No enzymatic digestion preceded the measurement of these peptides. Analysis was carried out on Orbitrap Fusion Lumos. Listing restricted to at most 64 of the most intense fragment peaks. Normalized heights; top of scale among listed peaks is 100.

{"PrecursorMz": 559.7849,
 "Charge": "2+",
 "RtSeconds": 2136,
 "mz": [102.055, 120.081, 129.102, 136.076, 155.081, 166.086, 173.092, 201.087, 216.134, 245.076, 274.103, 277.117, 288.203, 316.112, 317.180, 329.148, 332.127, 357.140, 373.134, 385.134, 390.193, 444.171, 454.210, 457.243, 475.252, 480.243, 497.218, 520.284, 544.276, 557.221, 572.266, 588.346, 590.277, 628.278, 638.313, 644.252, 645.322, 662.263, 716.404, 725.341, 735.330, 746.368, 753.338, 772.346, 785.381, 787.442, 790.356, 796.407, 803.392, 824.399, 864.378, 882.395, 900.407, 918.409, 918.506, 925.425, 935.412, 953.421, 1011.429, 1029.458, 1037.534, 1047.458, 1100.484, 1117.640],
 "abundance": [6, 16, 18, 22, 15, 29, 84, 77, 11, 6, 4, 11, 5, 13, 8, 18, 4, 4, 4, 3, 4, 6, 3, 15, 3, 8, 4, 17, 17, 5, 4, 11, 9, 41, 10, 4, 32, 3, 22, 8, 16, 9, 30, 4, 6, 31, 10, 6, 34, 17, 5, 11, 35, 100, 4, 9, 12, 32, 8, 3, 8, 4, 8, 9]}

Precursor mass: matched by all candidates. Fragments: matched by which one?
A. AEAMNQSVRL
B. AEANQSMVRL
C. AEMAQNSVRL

Option C. The number of matched b and y ions is 3 for A, 2 for B and 6 for C.

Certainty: very strong, 99%
What each peak is:
173.092	a2
201.087	b2
787.442	y7
716.404	y6
588.346	y5
102.055	immonium E
288.203	y2
332.127	b3
Apparently also in the isolation window: AEDGTTSKYF/2 at m/z 559.75, with y1 166.086, b3 316.112, y2 329.148, b4 373.134, y3 457.243, y4 544.276, y5 645.322, b7 662.263, y6 746.368, b8 790.356, y7 803.392, b9 953.421, y9 1047.458